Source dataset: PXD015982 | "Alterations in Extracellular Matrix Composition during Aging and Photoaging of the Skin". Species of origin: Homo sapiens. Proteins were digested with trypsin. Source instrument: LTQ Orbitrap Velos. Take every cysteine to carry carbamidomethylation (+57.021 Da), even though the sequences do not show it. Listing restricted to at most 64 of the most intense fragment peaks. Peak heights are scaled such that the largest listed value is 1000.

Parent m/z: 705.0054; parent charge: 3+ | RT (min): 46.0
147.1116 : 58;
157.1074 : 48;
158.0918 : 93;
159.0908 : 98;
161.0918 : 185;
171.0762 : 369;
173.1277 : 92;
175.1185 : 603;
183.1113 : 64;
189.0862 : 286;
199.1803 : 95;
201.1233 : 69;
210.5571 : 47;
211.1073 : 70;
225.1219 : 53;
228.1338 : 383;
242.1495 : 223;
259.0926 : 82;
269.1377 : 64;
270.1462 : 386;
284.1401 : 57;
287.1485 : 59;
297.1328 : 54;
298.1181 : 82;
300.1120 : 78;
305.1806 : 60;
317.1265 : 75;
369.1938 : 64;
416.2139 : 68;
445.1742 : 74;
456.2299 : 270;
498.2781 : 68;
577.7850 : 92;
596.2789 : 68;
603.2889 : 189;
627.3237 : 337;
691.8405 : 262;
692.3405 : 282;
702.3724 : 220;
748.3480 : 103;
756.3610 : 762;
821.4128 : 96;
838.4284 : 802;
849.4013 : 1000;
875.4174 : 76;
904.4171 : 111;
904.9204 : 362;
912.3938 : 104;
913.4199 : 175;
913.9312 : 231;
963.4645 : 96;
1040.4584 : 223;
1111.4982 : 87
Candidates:
#1 STVQWEEVCRPWVSGHR (very high)
Calculated mass: 2111.9959 Da | Error: -0.7 ppm | Share of listed intensity explained: 75% | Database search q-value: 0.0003 | Source protein: Coagulation factor XIII A chain (F13A1, P00488) | Protein's organism: Homo sapiens | Precursor neutral mass: 2111.994 Da | Order taken from the database: S1-T2, C9-R10, P11-V13, G15-H16
Peak identities:
147.1116 : 58 <?>;
157.1074 : 48 <y1-H2O+>;
158.0918 : 93 <y1-NH3+>;
159.0908 : 98 <W immonium>;
161.0918 : 185 <a2+>;
171.0762 : 369 <b2-H2O+>;
173.1277 : 92 <int TV-CO>;
175.1185 : 603 <y1+>;
183.1113 : 64 <int TV-H2O>;
189.0862 : 286 <b2+>;
199.1803 : 95 <?>;
201.1233 : 69 <int TV>;
210.5571 : 47 <?>;
211.1073 : 70 <?>;
225.1219 : 53 <?>;
228.1338 : 383 <int VQ>;
242.1495 : 223 <?>;
259.0926 : 82 <int EE>;
269.1377 : 64 <?>;
270.1462 : 386 <b3-H2O+>;
284.1401 : 57 <int PW>;
287.1485 : 59 <?>;
297.1328 : 54 <?>;
298.1181 : 82 <?>;
300.1120 : 78 <?>;
305.1806 : 60 <?>;
317.1265 : 75 <?>;
369.1938 : 64 <y3+>;
416.2139 : 68 <b4+>;
445.1742 : 74 <int WEE>;
456.2299 : 270 <y4+>;
498.2781 : 68 <?>;
577.7850 : 92 <y9++>;
596.2789 : 68 <?>;
603.2889 : 189 <?>;
627.3237 : 337 <y10++>;
691.8405 : 262 <y11++>;
692.3405 : 282 <y11++ M+1>;
702.3724 : 220 <?>;
748.3480 : 103 <?>;
756.3610 : 762 <y12++>;
821.4128 : 96 <y7-NH3+>;
838.4284 : 802 <y7+>;
849.4013 : 1000 <y13++>;
875.4174 : 76 <?>;
904.4171 : 111 <y14-H2O++>;
904.9204 : 362 <y14-NH3++>;
912.3938 : 104 <?>;
913.4199 : 175 <y14++>;
913.9312 : 231 <?>;
963.4645 : 96 <?>;
1040.4584 : 223 <?>;
1111.4982 : 87 <?>